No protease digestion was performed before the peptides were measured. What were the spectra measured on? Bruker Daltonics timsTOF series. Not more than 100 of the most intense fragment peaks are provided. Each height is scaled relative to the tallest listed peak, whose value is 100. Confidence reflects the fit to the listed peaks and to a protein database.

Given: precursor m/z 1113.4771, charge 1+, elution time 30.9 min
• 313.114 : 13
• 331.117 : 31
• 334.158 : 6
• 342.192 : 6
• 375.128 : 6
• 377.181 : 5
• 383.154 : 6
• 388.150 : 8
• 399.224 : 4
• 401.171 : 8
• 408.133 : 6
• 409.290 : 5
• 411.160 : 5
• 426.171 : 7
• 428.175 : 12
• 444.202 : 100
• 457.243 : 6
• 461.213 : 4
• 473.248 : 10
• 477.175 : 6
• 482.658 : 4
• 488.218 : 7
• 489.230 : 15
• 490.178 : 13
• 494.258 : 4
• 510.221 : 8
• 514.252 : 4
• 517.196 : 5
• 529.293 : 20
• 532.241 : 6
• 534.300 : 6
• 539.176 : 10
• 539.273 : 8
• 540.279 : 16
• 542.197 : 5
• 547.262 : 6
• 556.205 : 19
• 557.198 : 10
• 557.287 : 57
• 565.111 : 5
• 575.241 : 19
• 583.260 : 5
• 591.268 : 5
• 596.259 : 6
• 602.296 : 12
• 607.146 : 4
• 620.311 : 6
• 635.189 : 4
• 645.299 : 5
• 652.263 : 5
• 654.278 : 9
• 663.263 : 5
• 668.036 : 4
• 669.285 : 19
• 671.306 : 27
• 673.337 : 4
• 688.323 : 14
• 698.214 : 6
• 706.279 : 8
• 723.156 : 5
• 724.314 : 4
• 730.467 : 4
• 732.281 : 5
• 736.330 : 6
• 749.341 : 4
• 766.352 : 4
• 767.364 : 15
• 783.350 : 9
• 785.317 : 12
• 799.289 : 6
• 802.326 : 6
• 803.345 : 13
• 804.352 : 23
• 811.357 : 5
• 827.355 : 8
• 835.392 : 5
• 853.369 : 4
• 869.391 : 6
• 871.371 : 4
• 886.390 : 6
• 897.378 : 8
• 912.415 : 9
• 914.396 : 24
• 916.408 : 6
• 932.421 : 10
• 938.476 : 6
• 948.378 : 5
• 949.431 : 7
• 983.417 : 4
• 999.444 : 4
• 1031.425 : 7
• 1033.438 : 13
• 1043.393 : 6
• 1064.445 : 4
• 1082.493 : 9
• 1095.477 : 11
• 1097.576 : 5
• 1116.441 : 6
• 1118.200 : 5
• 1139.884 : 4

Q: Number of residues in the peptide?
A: Number of residues: 9.

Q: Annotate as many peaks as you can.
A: 331.117 b3+, 444.202 b4+, 575.241 b5+, 652.263 y5-H2O+, 783.350 y6+, 803.345 b7+, 897.378 y7+, 914.396 b8-H2O+

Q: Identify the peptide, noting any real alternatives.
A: {"SENLMVEEY": 0.98}
Likely co-fragmented peptide: NSELIMDQY, charge 1, m/z 1112.48; its peaks: 556.205 y4+, 557.287 b5+, 669.285 y5+, 688.323 b6+